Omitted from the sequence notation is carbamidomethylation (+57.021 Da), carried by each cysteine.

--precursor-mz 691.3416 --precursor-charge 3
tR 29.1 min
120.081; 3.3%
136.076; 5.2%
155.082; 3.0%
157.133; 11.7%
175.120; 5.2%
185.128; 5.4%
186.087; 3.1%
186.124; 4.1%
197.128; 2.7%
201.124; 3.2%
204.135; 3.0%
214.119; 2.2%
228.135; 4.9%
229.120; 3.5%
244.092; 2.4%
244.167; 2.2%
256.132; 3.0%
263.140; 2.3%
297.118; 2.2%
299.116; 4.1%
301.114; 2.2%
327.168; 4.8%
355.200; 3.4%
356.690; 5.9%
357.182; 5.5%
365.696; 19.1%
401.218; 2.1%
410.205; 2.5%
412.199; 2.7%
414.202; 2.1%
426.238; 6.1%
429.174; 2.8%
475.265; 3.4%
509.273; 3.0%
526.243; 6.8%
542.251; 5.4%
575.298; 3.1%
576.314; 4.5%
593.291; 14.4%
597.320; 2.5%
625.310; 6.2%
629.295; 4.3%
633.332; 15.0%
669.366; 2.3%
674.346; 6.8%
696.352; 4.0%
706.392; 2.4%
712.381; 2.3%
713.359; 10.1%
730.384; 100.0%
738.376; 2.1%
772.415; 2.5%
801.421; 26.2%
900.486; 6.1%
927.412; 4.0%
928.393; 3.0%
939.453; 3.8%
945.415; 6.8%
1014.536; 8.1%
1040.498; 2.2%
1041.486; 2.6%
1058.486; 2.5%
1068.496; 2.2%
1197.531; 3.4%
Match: LDQGQSW[+15.9949]NINVAPGTTQAR
Confidence: likely
Marked peaks:
730.384 y7
801.421 y8
365.696 y7^2
633.332 y6
713.359 y7-NH3
1014.536 y10
945.415 b8
900.486 y9
356.690 y7-H2O^2
357.182 b3
542.251 b5
175.120 y1
228.135 int(NI)
327.168 int(APGT)
576.314 y5
629.295 b6
186.124 int(NV-CO)
927.412 b8-H2O
229.120 b2
475.265 y4
201.124 a2
186.087 int(QG)
256.132 int(PGT)
155.082 int(PG)
928.393 b8-NH3
429.174 int(DQGQ)
1058.486 b9
244.092 int(DQ)
712.381 y7-H2O
214.119 int(NV)
1040.498 b9-H2O
301.114 int(DQG)
414.202 b4
401.218 y8^2

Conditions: This one is from Olea europaea subsp. europaea. Proteins were subjected to digestion with trypsin. Acquisition instrument: Orbitrap Exploris 240.